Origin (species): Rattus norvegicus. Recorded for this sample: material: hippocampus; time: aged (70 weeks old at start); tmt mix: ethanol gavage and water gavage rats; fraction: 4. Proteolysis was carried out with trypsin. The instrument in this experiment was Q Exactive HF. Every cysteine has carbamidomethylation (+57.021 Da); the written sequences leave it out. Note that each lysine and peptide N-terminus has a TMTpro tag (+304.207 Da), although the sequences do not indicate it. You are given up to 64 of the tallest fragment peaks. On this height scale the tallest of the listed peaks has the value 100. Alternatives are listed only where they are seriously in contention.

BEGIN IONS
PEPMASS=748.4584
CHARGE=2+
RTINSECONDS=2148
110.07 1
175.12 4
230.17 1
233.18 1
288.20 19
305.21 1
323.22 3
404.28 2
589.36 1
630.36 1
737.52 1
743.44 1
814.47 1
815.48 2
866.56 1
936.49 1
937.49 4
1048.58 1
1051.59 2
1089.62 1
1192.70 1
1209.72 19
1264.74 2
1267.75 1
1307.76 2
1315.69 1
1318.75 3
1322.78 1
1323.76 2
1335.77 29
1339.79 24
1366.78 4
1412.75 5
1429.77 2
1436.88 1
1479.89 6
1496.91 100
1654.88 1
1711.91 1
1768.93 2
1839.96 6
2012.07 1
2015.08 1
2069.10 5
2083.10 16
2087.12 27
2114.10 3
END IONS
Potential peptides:
  KELNDIR - 90%
Elemental formula: C53[13C]14H116N14[15N]4O19
Cleavages seen: 4 of 6
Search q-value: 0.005
Order not shown by the fragments: L3-D5
Peak identities: 175.12: y1 | 288.20: y2 | 305.21: tag ion | 630.36: y5 | 737.52: b1 | 866.56: b2